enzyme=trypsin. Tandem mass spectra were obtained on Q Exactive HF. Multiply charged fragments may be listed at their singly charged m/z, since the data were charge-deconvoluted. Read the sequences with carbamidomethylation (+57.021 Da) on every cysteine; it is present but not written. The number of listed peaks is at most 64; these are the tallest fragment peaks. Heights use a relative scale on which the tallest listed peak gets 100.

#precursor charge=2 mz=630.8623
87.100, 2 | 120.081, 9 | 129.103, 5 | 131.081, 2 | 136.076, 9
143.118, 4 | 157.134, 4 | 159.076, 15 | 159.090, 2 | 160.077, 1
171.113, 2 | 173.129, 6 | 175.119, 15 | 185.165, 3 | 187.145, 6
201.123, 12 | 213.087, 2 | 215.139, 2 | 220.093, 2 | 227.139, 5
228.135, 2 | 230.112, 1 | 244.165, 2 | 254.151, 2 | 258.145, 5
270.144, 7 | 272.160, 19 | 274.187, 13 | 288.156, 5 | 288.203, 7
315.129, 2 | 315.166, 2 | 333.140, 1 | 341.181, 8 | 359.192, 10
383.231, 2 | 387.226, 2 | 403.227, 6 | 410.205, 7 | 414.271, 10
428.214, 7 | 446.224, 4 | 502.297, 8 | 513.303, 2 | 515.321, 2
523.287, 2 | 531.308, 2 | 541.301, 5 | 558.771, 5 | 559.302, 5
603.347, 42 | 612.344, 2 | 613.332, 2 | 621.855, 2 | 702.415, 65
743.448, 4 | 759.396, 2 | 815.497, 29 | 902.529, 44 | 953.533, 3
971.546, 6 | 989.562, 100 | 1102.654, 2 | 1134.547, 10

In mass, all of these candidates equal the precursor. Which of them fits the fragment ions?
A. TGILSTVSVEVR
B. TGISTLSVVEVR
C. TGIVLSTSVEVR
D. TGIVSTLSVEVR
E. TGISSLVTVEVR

TGISSLVTVEVR, choice E.

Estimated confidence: 0.99
Marked peaks: 131.08 -> a2 | 143.12 -> int. GI-CO | 159.08 -> b2 | 160.08 -> b2 M+1 | 171.11 -> int. GI | 173.13 -> int. IS-CO | 175.12 -> y1 | 201.12 -> int. IS | 244.17 -> a3 | 254.15 -> b3-H2O | 258.15 -> int. GIS | 270.14 -> int. ISS-H2O | 272.16 -> b3 | 274.19 -> y2 | 288.16 -> int. ISS | 341.18 -> b4-H2O | 359.19 -> b4 | 387.23 -> int. SSLV | 403.23 -> y3 | 428.21 -> b5-H2O | 446.22 -> b5 | 502.30 -> y4 | 541.30 -> b6-H2O | 559.30 -> b6 | 603.35 -> y5 | 621.86 -> prec-H2O^2 | 702.42 -> y6 | 815.50 -> y7 | 902.53 -> y8 | 971.55 -> y9-H2O | 989.56 -> y9 | 1102.65 -> y10